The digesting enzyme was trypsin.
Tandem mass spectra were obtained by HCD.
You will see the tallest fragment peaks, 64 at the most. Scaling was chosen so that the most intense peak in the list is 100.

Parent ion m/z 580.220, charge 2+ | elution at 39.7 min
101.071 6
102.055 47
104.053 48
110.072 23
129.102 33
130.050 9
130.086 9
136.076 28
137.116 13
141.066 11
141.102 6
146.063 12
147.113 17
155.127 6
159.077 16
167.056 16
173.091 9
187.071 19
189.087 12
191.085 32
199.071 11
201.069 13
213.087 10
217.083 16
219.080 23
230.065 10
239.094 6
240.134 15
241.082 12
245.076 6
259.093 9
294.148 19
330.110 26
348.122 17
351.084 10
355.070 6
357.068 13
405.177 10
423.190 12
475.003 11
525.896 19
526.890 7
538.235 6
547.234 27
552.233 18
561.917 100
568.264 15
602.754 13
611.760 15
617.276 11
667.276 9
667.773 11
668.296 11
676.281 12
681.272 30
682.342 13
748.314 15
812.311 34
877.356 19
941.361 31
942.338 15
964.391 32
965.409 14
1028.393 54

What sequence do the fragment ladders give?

For the precursor at m/z 580.220 in charge state 2+, the neutral mass is 1158.425 Da.

y series, C-terminal end first, starting from the mass of water plus a proton (19.018):
y1 147.113: +128.095 = K
y2 294.148: +147.035 = M(+15.99)
y3 423.190: +129.042 = E
y4 552.233: +129.043 = E
y5 681.272: +129.039 = E
y6 812.311: +131.039 = M
y7 941.361: +129.050 = E
y8 1028.393: +87.032 = S
The last y ion falls 131.04 short of MH+, which corresponds to M

Here is the b series, read from the N-terminus and starting from a proton (1.007):
b2 219.080: +218.073 = tentatively A + M(+15.99), or M + S, order unknown
b3 348.122: +129.042 = E

Answer: the peptide is MSEMEEEM[+15.9949]K, with calculated mass 1158.424 Da.

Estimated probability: 0.99
Ions assigned: 147.113 -> y1; 294.148 -> y2; 423.190 -> y3; 552.233 -> y4; 681.272 -> y5; 812.311 -> y6; 941.361 -> y7; 1028.393 -> y8; 219.080 -> b2; 348.122 -> b3; 129.102 -> y1-H2O; 130.086 -> y1-NH3; 405.177 -> y3-H2O; 617.276 -> y5-CH4SO; 748.314 -> y6-CH4SO; 877.356 -> y7-CH4SO; 964.391 -> y8-CH4SO; 201.069 -> b2-H2O; 330.110 -> b3-H2O; 191.085 -> a2; 102.055 -> imm. E; 104.053 -> imm. M